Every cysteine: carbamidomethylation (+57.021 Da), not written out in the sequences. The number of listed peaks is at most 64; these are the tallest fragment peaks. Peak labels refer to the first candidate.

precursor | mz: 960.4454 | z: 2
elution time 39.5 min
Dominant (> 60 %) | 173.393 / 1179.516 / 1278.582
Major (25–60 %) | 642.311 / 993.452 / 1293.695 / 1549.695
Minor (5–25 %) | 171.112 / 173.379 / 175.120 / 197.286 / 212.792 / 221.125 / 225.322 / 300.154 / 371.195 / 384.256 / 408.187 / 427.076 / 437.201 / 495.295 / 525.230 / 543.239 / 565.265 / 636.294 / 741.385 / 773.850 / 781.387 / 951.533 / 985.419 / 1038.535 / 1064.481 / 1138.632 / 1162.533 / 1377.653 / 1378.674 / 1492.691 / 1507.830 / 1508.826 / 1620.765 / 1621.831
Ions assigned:
* 175.120 = y1 +R
* 437.201 = y3 +MM
* 565.265 = y4 +Q
* 636.294 = y5 +A
* 993.452 = y8 +DEL
* 1064.481 = y9 +A
* 1179.516 = y10 +D
* 1278.582 = y11 +V
* 1377.653 = y12 +V
* 1492.691 = y13 +D
* 1549.695 = y14 +G
* 1620.765 = y15 +A
* 171.112 = b2 +AV
* 300.154 = b3 +E
* 371.195 = b4 +A
* 543.239 = b6 +GD
* 642.311 = b7 +V
* 741.385 = b8 +V
* 525.230 = b6-18
Top candidate: AVEAGDVVDADELAQMMR (prob. 0.99)
Molecular formula: C78H130N22O30S2 | Theoretical neutral mass: 1918.8765 Da | Mass error: -0.1 ppm | Share of listed intensity explained: 57% | Bond coverage: 13 of 17 | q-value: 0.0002 | Source protein: Antitoxin (relB, A0A0D8FWT9) | Protein positions: 70-87 | Observed mass: 1918.876 Da | Order not fixed by the main ion series: A1-V2, D11-L13
Probable co-eluting peptide: GIGALTIGVVTRPFGFEGK/2 at m/z 960.04, with y7 781.387, y9 1038.535, y12 1293.695, y14 1507.830

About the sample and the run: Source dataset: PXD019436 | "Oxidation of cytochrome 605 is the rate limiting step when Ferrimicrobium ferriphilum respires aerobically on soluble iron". The sample was taken from Ferrimicrobium acidiphilum DSM 19497. Recorded for this sample: run type: fraction series; strain: DSM 19497; material: cells; fraction: basic reverse phase fraction 07. Enzymatic digestion was performed using trypsin. Instrument: Orbitrap Fusion (fragmentation by HCD).